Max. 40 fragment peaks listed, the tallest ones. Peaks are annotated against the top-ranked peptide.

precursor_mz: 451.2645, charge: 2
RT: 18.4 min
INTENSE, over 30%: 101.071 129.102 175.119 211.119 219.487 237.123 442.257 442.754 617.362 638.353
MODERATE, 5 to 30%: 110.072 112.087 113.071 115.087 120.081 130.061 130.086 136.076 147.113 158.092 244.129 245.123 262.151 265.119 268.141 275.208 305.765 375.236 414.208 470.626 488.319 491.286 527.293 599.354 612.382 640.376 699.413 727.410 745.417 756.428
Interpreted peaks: 175.119 [y1]; 262.151 [y2]; 375.236 [y3]; 488.319 [y4]; 617.362 [y5]; 414.208 [b3]; 527.293 [b4]; 640.376 [b5]; 727.410 [b6]; 158.092 [y1-17]; 245.123 [y2-17]; 599.354 [y5-18]; 268.141 [b2-17]; 101.071 [a1]; 612.382 [a5]; 699.413 [a6]; 442.257 [p-18^2]; 442.754 [p-17^2]; 112.087 [imm. R-17]
Peptide matches:
* [+57.0215]-ARELISR - favoured, 70%
Neutral mass: 900.514 Da

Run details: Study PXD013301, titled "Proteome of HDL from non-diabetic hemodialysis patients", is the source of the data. The sample comes from Homo sapiens. The study characterises the protein composition of HDL particles isolated from plasma of non-diabetic hemodialysis patients and compares it with HDL from healthy potential kidney donors. Label-free quantification identifies HDL proteins that are more or less abundant in hemodialysis patients. Cleavage enzyme: trypsin. MS/MS acquired on Q Exactive.